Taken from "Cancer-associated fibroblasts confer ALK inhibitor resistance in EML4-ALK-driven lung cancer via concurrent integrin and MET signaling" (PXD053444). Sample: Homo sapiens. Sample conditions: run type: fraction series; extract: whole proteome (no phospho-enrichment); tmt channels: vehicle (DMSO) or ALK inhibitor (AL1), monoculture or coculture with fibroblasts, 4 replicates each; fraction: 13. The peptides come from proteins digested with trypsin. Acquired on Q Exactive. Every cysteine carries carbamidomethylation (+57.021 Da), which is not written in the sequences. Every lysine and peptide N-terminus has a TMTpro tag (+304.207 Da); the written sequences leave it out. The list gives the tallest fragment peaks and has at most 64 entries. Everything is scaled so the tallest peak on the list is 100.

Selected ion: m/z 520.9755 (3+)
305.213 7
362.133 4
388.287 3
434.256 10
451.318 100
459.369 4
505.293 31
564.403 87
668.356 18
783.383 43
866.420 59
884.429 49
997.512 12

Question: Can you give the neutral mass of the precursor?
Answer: Multiplying (m/z − 1.00728) by 3 gives a neutral mass of 1559.905 Da.

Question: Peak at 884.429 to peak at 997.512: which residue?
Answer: Peak-to-peak difference 113.083; matches leucine or isoleucine (L/I), residue mass 113.084.

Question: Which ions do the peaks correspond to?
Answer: y1 451.318, y2 564.403, b5-H2O 866.420, b5 884.429, b4 783.383, b2 505.293, b3 668.356, b6 997.512, b1 434.256, intact tag 305.213

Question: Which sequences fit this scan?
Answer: EAYDTLIK (99%)